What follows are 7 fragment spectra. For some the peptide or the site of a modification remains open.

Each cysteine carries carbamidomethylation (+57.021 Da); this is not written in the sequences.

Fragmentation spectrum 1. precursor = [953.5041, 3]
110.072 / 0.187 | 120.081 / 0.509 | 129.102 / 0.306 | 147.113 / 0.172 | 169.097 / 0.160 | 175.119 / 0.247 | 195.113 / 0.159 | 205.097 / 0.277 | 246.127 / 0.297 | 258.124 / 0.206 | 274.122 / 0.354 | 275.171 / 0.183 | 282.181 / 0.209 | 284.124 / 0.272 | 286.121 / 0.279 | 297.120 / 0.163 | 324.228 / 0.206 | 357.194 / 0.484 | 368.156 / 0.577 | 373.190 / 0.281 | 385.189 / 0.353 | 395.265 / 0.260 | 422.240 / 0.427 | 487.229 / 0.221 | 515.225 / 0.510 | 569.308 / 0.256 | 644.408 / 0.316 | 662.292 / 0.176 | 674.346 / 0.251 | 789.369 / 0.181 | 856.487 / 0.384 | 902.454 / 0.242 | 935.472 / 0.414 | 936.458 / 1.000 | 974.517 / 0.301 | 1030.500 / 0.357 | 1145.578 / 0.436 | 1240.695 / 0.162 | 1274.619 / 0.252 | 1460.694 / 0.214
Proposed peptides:
#1 FGEPADVLSVHQHSISPSLPDGSVLIR picked at isotope +1 0.60
Assigned peaks:
110.072 / 0.187 [imm. H] | 120.081 / 0.509 [imm. F] | 129.102 / 0.306 [n/a] | 147.113 / 0.172 [n/a] | 169.097 / 0.160 [n/a] | 175.119 / 0.247 [y_1] | 195.113 / 0.159 [n/a] | 205.097 / 0.277 [b_2] | 246.127 / 0.297 [n/a] | 258.124 / 0.206 [n/a] | 274.122 / 0.354 [n/a] | 275.171 / 0.183 [n/a] | 282.181 / 0.209 [n/a] | 284.124 / 0.272 [int(GEP)] | 286.121 / 0.279 [n/a] | 297.120 / 0.163 [n/a] | 324.228 / 0.206 [n/a] | 357.194 / 0.484 [n/a] | 368.156 / 0.577 [n/a] | 373.190 / 0.281 [n/a] | 385.189 / 0.353 [n/a] | 395.265 / 0.260 [n/a] | 422.240 / 0.427 [n/a] | 487.229 / 0.221 [n/a] | 515.225 / 0.510 [n/a] | 569.308 / 0.256 [n/a] | 644.408 / 0.316 [y_6] | 662.292 / 0.176 [n/a] | 674.346 / 0.251 [n/a] | 789.369 / 0.181 [n/a] | 856.487 / 0.384 [y_8] | 902.454 / 0.242 [n/a] | 935.472 / 0.414 [n/a] | 936.458 / 1.000 [b_18-NH3^2] | 974.517 / 0.301 [n/a] | 1030.500 / 0.357 [n/a] | 1145.578 / 0.436 [n/a] | 1240.695 / 0.162 [y_12] | 1274.619 / 0.252 [n/a] | 1460.694 / 0.214 [n/a]

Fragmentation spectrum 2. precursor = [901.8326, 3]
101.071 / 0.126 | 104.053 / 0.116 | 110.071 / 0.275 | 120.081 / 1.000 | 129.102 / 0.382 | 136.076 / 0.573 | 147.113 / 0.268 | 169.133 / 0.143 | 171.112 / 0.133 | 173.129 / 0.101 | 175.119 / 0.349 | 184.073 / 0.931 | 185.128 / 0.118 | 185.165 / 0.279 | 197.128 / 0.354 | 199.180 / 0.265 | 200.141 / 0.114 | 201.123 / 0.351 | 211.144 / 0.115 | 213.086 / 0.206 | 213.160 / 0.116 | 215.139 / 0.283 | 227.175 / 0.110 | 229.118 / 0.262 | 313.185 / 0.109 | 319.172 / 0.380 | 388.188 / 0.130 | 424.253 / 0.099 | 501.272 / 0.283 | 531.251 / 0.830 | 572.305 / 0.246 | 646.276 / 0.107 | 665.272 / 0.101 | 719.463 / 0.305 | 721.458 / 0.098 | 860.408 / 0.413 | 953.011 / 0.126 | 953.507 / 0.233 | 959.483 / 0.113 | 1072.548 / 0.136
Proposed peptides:
#1 LAAGLVTLPTSTYDLILVLTDPDGSR picked at isotope +2 0.90
Chemical formula: C121H201N29O40; Monoisotopic mass: 2700.4586 Da; Matched intensity: 31%
Assigned peaks:
101.071 / 0.126 [n/a] | 104.053 / 0.116 [n/a] | 110.071 / 0.275 [n/a] | 120.081 / 1.000 [n/a] | 129.102 / 0.382 [n/a] | 136.076 / 0.573 [imm. Y] | 147.113 / 0.268 [n/a] | 169.133 / 0.143 [n/a] | 171.112 / 0.133 [n/a] | 173.129 / 0.101 [n/a] | 175.119 / 0.349 [y_1] | 184.073 / 0.931 [n/a] | 185.128 / 0.118 [b_2] | 185.165 / 0.279 [n/a] | 197.128 / 0.354 [n/a] | 199.180 / 0.265 [n/a] | 200.141 / 0.114 [n/a] | 201.123 / 0.351 [n/a] | 211.144 / 0.115 [n/a] | 213.086 / 0.206 [n/a] | 213.160 / 0.116 [n/a] | 215.139 / 0.283 [n/a] | 227.175 / 0.110 [n/a] | 229.118 / 0.262 [n/a] | 313.185 / 0.109 [b_4] | 319.172 / 0.380 [y_3] | 388.188 / 0.130 [n/a] | 424.253 / 0.099 [n/a] | 501.272 / 0.283 [n/a] | 531.251 / 0.830 [y_5] | 572.305 / 0.246 [n/a] | 646.276 / 0.107 [y_6] | 665.272 / 0.101 [int(PTSTYD)] | 719.463 / 0.305 [n/a] | 721.458 / 0.098 [b_8-H2O] | 860.408 / 0.413 [y_8] | 953.011 / 0.126 [n/a] | 953.507 / 0.233 [n/a] | 959.483 / 0.113 [y_9] | 1072.548 / 0.136 [y_10]

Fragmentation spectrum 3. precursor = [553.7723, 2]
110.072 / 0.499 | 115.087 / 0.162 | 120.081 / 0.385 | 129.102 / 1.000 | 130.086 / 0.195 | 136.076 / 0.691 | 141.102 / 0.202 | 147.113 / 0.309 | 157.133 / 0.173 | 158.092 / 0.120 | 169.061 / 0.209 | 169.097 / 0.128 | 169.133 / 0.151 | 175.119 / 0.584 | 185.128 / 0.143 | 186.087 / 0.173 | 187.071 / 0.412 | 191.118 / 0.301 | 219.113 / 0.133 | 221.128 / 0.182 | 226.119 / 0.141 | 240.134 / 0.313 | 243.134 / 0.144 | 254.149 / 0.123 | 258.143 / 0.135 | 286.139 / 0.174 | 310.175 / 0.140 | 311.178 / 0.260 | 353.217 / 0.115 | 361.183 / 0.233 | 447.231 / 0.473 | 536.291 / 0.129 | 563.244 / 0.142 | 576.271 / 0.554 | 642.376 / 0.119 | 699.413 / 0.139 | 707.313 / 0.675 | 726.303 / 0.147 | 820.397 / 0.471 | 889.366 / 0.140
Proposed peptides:
#1 EGVLMESANR picked at isotope +1 0.99
Chemical formula: C44H76N14O17S; Monoisotopic mass: 1104.5234 Da; Matched intensity: 35%
Assigned peaks:
110.072 / 0.499 [n/a] | 115.087 / 0.162 [n/a] | 120.081 / 0.385 [n/a] | 129.102 / 1.000 [n/a] | 130.086 / 0.195 [n/a] | 136.076 / 0.691 [n/a] | 141.102 / 0.202 [n/a] | 147.113 / 0.309 [n/a] | 157.133 / 0.173 [n/a] | 158.092 / 0.120 [y_1-NH3] | 169.061 / 0.209 [b_2-H2O] | 169.097 / 0.128 [n/a] | 169.133 / 0.151 [n/a] | 175.119 / 0.584 [y_1] | 185.128 / 0.143 [n/a] | 186.087 / 0.173 [n/a] | 187.071 / 0.412 [b_2] | 191.118 / 0.301 [n/a] | 219.113 / 0.133 [n/a] | 221.128 / 0.182 [n/a] | 226.119 / 0.141 [n/a] | 240.134 / 0.313 [n/a] | 243.134 / 0.144 [n/a] | 254.149 / 0.123 [n/a] | 258.143 / 0.135 [a_3] | 286.139 / 0.174 [b_3] | 310.175 / 0.140 [n/a] | 311.178 / 0.260 [n/a] | 353.217 / 0.115 [n/a] | 361.183 / 0.233 [n/a] | 447.231 / 0.473 [y_4] | 536.291 / 0.129 [n/a] | 563.244 / 0.142 [n/a] | 576.271 / 0.554 [y_5] | 642.376 / 0.119 [n/a] | 699.413 / 0.139 [n/a] | 707.313 / 0.675 [y_6] | 726.303 / 0.147 [n/a] | 820.397 / 0.471 [y_7] | 889.366 / 0.140 [n/a]

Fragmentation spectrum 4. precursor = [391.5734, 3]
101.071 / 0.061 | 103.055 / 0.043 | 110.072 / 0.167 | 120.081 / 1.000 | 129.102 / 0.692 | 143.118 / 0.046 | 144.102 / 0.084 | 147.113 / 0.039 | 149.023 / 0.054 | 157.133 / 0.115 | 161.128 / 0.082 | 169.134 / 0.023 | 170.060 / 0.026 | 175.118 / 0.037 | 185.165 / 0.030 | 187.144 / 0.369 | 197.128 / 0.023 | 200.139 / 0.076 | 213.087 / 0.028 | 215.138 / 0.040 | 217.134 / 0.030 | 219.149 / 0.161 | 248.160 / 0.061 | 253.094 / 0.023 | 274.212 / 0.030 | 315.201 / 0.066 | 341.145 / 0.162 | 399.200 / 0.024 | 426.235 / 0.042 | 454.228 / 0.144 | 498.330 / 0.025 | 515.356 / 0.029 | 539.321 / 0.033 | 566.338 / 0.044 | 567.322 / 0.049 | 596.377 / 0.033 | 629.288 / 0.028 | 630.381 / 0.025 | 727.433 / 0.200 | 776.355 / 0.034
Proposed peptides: unknown

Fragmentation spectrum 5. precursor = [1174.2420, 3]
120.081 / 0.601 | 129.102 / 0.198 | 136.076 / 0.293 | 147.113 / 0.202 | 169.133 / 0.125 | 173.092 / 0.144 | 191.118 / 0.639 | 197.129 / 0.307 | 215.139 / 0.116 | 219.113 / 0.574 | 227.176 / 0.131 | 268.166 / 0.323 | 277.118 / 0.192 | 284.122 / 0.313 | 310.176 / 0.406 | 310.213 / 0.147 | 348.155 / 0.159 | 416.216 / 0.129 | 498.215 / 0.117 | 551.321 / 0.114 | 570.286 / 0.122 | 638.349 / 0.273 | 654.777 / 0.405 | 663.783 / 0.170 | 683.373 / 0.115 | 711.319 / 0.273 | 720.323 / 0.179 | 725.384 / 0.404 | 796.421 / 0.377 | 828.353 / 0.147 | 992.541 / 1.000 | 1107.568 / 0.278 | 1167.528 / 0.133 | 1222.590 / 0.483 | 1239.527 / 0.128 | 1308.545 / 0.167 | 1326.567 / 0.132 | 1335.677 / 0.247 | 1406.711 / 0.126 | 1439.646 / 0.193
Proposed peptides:
#1 AFEPADLTDHPNDYSLILTAIDDPVASSQIYK picked at isotope +1 0.65
#2 AFEPADLTDHPN[Deamidated]DYSLILTAIDDPVASSQIYK 0.20
The extra dalton could be deamidation or an isotope peak.
Assigned peaks (best match):
120.081 / 0.601 [imm. F] | 129.102 / 0.198 [y_1-H2O] | 136.076 / 0.293 [imm. Y] | 147.113 / 0.202 [y_1] | 169.133 / 0.125 [int(PV-CO)] | 173.092 / 0.144 [int(TA)] | 191.118 / 0.639 [a_2] | 197.129 / 0.307 [int(PV)] | 215.139 / 0.116 [int(LT)] | 219.113 / 0.574 [b_2] | 227.176 / 0.131 [int(LI)] | 268.166 / 0.323 [int(PVA)] | 277.118 / 0.192 [int(FE)] | 284.122 / 0.313 [int(PAD)] | 310.176 / 0.406 [y_2] | 310.213 / 0.147 [n/a] | 348.155 / 0.159 [b_3] | 416.216 / 0.129 [int(SSQI)] | 498.215 / 0.117 [n/a] | 551.321 / 0.114 [y_4] | 570.286 / 0.122 [int(PVASSQ)] | 638.349 / 0.273 [y_5] | 654.777 / 0.405 [n/a] | 663.783 / 0.170 [n/a] | 683.373 / 0.115 [n/a] | 711.319 / 0.273 [n/a] | 720.323 / 0.179 [n/a] | 725.384 / 0.404 [y_6] | 796.421 / 0.377 [y_7] | 828.353 / 0.147 [b_15-H2O^2] | 992.541 / 1.000 [y_9] | 1107.568 / 0.278 [y_10] | 1167.528 / 0.133 [n/a] | 1222.590 / 0.483 [y_11] | 1239.527 / 0.128 [n/a] | 1308.545 / 0.167 [n/a] | 1326.567 / 0.132 [n/a] | 1335.677 / 0.247 [y_12] | 1406.711 / 0.126 [y_13] | 1439.646 / 0.193 [n/a]

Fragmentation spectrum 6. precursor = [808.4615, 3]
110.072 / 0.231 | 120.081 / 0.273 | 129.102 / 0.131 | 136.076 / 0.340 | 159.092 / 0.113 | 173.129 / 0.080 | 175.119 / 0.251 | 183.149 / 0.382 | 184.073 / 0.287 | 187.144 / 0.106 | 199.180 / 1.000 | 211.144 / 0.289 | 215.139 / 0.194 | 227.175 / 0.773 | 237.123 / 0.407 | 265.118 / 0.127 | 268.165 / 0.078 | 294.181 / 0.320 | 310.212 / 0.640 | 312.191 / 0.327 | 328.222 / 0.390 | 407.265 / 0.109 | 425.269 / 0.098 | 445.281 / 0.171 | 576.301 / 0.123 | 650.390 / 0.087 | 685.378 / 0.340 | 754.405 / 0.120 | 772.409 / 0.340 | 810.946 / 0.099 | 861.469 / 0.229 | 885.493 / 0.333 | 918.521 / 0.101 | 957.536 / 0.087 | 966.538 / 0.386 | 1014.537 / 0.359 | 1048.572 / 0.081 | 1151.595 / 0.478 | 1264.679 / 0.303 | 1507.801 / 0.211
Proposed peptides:
#1 LLTYPLTIGSVLHELSPYHIR picked at isotope +1 0.99
Chemical formula: C114H180N28O30; Monoisotopic mass: 2421.3420 Da; Matched intensity: 85%
Assigned peaks:
110.072 / 0.231 [imm. H] | 120.081 / 0.273 [n/a] | 129.102 / 0.131 [n/a] | 136.076 / 0.340 [imm. Y] | 159.092 / 0.113 [n/a] | 173.129 / 0.080 [n/a] | 175.119 / 0.251 [y_1] | 183.149 / 0.382 [int(PL-CO)] | 184.073 / 0.287 [n/a] | 187.144 / 0.106 [int(LT-CO)] | 199.180 / 1.000 [a_2] | 211.144 / 0.289 [int(PL)] | 215.139 / 0.194 [int(LT)] | 227.175 / 0.773 [b_2] | 237.123 / 0.407 [int(TY-CO)] | 265.118 / 0.127 [int(TY)] | 268.165 / 0.078 [n/a] | 294.181 / 0.320 [int(PLT-H2O)] | 310.212 / 0.640 [b_3-H2O] | 312.191 / 0.327 [int(PLT)] | 328.222 / 0.390 [b_3] | 407.265 / 0.109 [n/a] | 425.269 / 0.098 [n/a] | 445.281 / 0.171 [n/a] | 576.301 / 0.123 [y_9^2] | 650.390 / 0.087 [n/a] | 685.378 / 0.340 [y_5] | 754.405 / 0.120 [y_13^2] | 772.409 / 0.340 [y_6] | 810.946 / 0.099 [y_14^2] | 861.469 / 0.229 [y_15^2] | 885.493 / 0.333 [y_7] | 918.521 / 0.101 [n/a] | 957.536 / 0.087 [y_17-H2O^2] | 966.538 / 0.386 [y_17^2] | 1014.537 / 0.359 [y_8] | 1048.572 / 0.081 [n/a] | 1151.595 / 0.478 [y_9] | 1264.679 / 0.303 [y_10] | 1507.801 / 0.211 [y_13]

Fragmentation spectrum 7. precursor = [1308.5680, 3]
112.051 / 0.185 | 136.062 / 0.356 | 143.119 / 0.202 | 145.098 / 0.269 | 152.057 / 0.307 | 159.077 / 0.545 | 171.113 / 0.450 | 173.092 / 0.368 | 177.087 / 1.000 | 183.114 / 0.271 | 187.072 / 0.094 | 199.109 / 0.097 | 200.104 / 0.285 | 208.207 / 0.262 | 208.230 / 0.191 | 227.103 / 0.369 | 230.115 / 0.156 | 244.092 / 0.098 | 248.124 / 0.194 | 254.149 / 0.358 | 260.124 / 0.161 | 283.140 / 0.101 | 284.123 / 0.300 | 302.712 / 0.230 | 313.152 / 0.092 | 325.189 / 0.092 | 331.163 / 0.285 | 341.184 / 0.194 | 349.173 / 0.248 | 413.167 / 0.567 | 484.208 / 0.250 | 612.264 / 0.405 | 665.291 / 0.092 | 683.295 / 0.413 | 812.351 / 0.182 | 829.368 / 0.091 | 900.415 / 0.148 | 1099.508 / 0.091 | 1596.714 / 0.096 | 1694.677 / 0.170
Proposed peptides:
#1 VAIDS[Phospho]PDKTDEEANEPEGEAQAPTN[Deamidated]GTTEQAGAAVTASA 0.35
#2 VAIDS[Phospho]PDKTDEEANEPEGEAQAPTNGTTEQAGAAVTASA picked at isotope +1 0.15
The extra dalton could be deamidation or an isotope peak.
Assigned peaks (best match):
112.051 / 0.185 [n/a] | 136.062 / 0.356 [n/a] | 143.119 / 0.202 [a_2] | 145.098 / 0.269 [n/a] | 152.057 / 0.307 [n/a] | 159.077 / 0.545 [y_2-H2O] | 171.113 / 0.450 [b_2] | 173.092 / 0.368 [n/a] | 177.087 / 1.000 [y_2] | 183.114 / 0.271 [n/a] | 187.072 / 0.094 [n/a] | 199.109 / 0.097 [n/a] | 200.104 / 0.285 [int(AGA)] | 208.207 / 0.262 [n/a] | 208.230 / 0.191 [n/a] | 227.103 / 0.369 [n/a] | 230.115 / 0.156 [y_3-H2O] | 244.092 / 0.098 [n/a] | 248.124 / 0.194 [y_3] | 254.149 / 0.358 [n/a] | 260.124 / 0.161 [int(GTT)] | 283.140 / 0.101 [n/a] | 284.123 / 0.300 [int(PEG)] | 302.712 / 0.230 [n/a] | 313.152 / 0.092 [n/a] | 325.189 / 0.092 [n/a] | 331.163 / 0.285 [y_4-H2O] | 341.184 / 0.194 [int(PDK)] | 349.173 / 0.248 [y_4] | 413.167 / 0.567 [int(EPEG)] | 484.208 / 0.250 [n/a] | 612.264 / 0.405 [int(PEGEAQ)] | 665.291 / 0.092 [n/a] | 683.295 / 0.413 [n/a] | 812.351 / 0.182 [n/a] | 829.368 / 0.091 [n/a] | 900.415 / 0.148 [n/a] | 1099.508 / 0.091 [n/a] | 1596.714 / 0.096 [b_15-H3PO4] | 1694.677 / 0.170 [b_15]

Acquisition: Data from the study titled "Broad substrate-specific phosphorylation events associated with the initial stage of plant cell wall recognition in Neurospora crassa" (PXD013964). Sample origin: Neurospora crassa. Protease used: trypsin. These spectra were measured on Q Exactive.